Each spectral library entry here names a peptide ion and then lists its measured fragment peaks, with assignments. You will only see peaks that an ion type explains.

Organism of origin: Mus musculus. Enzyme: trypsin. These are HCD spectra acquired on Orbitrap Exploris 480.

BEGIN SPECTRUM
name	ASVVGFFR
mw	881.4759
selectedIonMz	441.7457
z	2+
|mz|rel_int|annotation|
|---|---|---|
|625.346|999|y_5|
|526.277|941|y_4|
|240.135|412|b_3-H2O|
|724.414|258|y_6|
|120.081|228|F immonium|
|159.077|155|b_2|
|131.081|114|a_2|
|811.442|97|y_7|
|258.146|94|b_3|
|175.120|91|y_1|
|305.161|83|y_2-NH3|
|469.258|71|y_3|
|322.190|30|y_2|
|158.093|24|y_1-NH3|
|509.256|22|y_4-NH3|
|313.178|20|y_5++|
END SPECTRUM
Estimated confidence: 0.99